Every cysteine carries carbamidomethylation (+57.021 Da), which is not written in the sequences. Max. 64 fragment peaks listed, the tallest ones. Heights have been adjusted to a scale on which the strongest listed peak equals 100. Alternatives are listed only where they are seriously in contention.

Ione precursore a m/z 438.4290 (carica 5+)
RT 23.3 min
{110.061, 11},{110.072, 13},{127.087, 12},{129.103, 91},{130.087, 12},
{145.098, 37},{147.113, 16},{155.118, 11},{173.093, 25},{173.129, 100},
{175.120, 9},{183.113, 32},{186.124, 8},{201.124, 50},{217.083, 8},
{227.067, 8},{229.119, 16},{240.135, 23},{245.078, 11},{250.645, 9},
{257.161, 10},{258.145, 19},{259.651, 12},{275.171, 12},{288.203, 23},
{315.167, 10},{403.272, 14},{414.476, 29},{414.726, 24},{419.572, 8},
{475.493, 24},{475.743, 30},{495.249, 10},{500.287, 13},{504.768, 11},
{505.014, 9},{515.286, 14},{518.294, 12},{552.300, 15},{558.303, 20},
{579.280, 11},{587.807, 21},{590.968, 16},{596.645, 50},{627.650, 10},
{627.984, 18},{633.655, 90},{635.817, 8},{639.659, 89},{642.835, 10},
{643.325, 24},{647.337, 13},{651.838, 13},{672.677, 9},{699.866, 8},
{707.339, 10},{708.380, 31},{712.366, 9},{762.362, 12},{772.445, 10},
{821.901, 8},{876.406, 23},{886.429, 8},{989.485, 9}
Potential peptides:
1. ATVEDEKLQGKINDEDKQK [0.99]
Elemental formula: C91H154N26O36
Monoisotopic mass: 2187.1019 Da
Matched intensity: 65%
Protein: Heat shock cognate 71 kDa protein (HSPA8, P11142)
Residues: 551-569
Species: Homo sapiens
Measured neutral mass: 2187.109 Da
Order taken from the database: A1-T2, G10-K11, D16-K17
Assignments:
147.113 → y(1)
275.171 → y(2)
518.294 → y(4)
259.651 → y(4)^2+
647.337 → y(5)
762.362 → y(6)
876.406 → y(7)
989.485 → y(8)
495.249 → y(8)^2+
587.807 → y(10)^2+
651.838 → y(11)^2+
708.380 → y(12)^2+
515.286 → y(13)^3+
558.303 → y(14)^3+
596.645 → y(15)^3+
639.659 → y(16)^3+
672.677 → y(17)^3+
173.093 → b(2)
129.103 → y(1)-18
130.087 → y(1)-17
257.161 → y(2)-18
258.145 → y(2)-17
500.287 → y(4)-18
250.645 → y(4)-18^2+
315.167 → y(5)-18^2+
642.835 → y(11)-18^2+
643.325 → y(11)-17^2+
699.866 → y(12)-17^2+
145.098 → a(2)
173.129 → internal-TV-28
183.113 → internal-TV-18
186.124 → internal-GK
201.124 → internal-TV
217.083 → internal-ED-28
227.067 → internal-ED-18
229.119 → internal-VE
245.078 → internal-ED

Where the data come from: The sample was prepared from Homo sapiens. Digestion enzyme: trypsin. For these spectra the fragmentation method was HCD.